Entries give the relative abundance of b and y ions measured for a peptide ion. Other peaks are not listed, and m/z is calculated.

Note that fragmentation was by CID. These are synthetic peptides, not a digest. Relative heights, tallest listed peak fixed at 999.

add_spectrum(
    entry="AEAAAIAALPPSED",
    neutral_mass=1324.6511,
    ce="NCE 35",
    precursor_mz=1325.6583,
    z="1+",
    mass=np.array([544.225, 782.441, 669.357, 1192.621, 657.309, 598.320, 799.383, 879.493, 447.172, 728.346, 527.282, 1063.578, 983.504, 912.467, 1054.542, 1254.621, 1125.579, 976.546, 414.198]),
    ab=np.array([999, 610, 252, 130, 80, 59, 31, 28, 26, 24, 24, 15, 12, 11, 10, 6, 6, 5, 2]),
    ann=["y_5", "b_9", "b_8", "b_13", "y_6", "b_7", "y_8", "b_10", "y_4", "y_7", "b_6", "b_12", "y_10", "y_9", "y_11", "y_13", "y_12", "b_11", "b_5"]
)

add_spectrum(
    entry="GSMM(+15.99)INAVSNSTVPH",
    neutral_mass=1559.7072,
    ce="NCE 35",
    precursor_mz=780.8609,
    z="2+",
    mass=np.array([741.353, 1308.592, 1025.501, 253.130, 840.421, 820.369, 911.458, 1209.524, 352.198, 1138.585, 654.321, 540.278, 721.301, 708.834, 536.221, 1021.444, 907.401, 453.246, 643.314, 650.264, 1108.476, 423.137, 1405.645, 752.350, 1285.620, 456.233, 276.101, 371.180, 513.254, 1416.661]),
    ab=np.array([999, 645, 429, 370, 333, 287, 214, 191, 187, 164, 135, 127, 126, 112, 106, 86, 80, 64, 64, 58, 54, 49, 41, 41, 20, 5, 4, 4, 2, 1]),
    ann=["y_7", "b_13", "y_10", "y_2", "y_8", "b_8", "y_9", "b_12", "y_3", "y_11", "y_6", "y_5", "b_7", "y_13++", "b_5", "b_10", "b_9", "y_4", "y_12++", "b_6", "b_11", "b_4", "b_14", "y_14++", "y_12", "y_9++", "b_3", "y_7++", "y_10++", "y_13"]
)

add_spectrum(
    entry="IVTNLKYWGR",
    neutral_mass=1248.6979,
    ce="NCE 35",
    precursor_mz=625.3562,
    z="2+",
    mass=np.array([519.280, 581.283, 709.378, 1037.553, 568.814, 418.220, 822.462, 936.505, 468.756, 541.334, 832.493, 1075.594, 428.250, 355.193, 213.160, 1018.572, 232.140, 538.300, 411.735, 314.207, 669.429, 1136.621, 175.119, 335.218]),
    ab=np.array([999, 464, 365, 365, 339, 213, 131, 116, 109, 99, 90, 82, 71, 70, 52, 46, 37, 34, 30, 27, 22, 19, 7, 1]),
    ann=["y_8++", "y_4", "y_5", "y_8", "y_9++", "y_3", "y_6", "y_7", "y_7++", "b_5", "b_7", "b_9", "b_4", "y_5++", "b_2", "b_8", "y_2", "b_9++", "y_6++", "b_3", "b_6", "y_9", "y_1", "b_6++"]
)

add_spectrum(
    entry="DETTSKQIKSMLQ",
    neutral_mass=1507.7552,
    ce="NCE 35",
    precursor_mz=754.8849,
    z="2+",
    mass=np.array([681.850, 903.442, 632.850, 606.328, 697.371, 1031.537, 1362.693, 719.412, 975.566, 847.471, 1249.609, 790.358, 1118.569, 1062.598, 260.160, 516.272, 625.308, 559.788, 582.326, 478.233, 662.299, 245.077, 531.802, 1163.645, 346.124, 534.204, 1264.693, 391.201, 488.286, 424.239, 452.225, 447.172, 360.210]),
    ab=np.array([999, 633, 492, 430, 364, 270, 266, 262, 224, 214, 213, 194, 181, 176, 141, 138, 130, 120, 101, 90, 86, 70, 69, 69, 57, 47, 44, 40, 38, 25, 21, 17, 10]),
    ann=["b_12++", "b_8", "y_11++", "y_5", "y_12++", "b_9", "b_12", "y_6", "y_8", "y_7", "b_11", "b_7", "b_10", "y_9", "y_2", "b_9++", "b_11++", "b_10++", "y_10++", "y_4", "b_6", "b_2", "y_9++", "y_10", "b_3", "b_5", "y_11", "y_3", "y_8++", "y_7++", "b_8++", "b_4", "y_6++"]
)